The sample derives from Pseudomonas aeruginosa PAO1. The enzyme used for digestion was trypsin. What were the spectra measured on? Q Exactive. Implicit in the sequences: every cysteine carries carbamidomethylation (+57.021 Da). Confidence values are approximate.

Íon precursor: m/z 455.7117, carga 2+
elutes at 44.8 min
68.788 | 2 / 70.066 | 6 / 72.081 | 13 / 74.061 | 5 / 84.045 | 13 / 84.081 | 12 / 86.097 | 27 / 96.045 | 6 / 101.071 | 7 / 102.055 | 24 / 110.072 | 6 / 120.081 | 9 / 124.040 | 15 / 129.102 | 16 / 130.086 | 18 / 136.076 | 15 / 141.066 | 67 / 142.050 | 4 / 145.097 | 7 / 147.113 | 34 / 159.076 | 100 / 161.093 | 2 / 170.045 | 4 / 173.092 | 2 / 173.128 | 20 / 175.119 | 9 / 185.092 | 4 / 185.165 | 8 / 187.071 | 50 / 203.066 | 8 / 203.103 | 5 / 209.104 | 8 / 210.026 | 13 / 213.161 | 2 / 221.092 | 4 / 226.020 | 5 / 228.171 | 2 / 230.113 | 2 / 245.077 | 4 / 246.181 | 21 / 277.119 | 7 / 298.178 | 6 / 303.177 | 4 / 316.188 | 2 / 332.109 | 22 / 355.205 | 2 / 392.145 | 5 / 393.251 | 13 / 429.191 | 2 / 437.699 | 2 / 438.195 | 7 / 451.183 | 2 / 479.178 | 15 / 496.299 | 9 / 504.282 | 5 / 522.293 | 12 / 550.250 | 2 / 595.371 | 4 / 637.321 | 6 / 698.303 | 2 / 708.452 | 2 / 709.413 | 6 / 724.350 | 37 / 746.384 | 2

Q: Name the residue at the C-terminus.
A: Lysine, written K.

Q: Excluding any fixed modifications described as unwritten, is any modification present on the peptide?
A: Negative.

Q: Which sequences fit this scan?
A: {"GESDEFVK": "almost certain"}

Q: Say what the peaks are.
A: immonium V at 72.081, immonium E-H2O at 84.045, immonium K-NH3 at 84.081, immonium E at 102.055, immonium F at 120.081, y1-H2O at 129.102, y1-NH3 at 130.086, y1 at 147.113, a2 at 159.076, b2 at 187.071, internal SD at 203.066, y2-H2O at 228.171, internal DE at 245.077, y2 at 246.181, internal EF at 277.119, internal ESD at 332.109, internal DEF at 392.145, y3 at 393.251, internal SDEF at 479.178, y4-H2O at 504.282, y4 at 522.293, y5 at 637.321, y6 at 724.350

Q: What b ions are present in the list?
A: b2.

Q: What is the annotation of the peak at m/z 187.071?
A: The ion observed at m/z 187.071 is b2. It represents the first 2 residues (GE), charge 1+.

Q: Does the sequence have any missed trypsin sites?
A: There are none.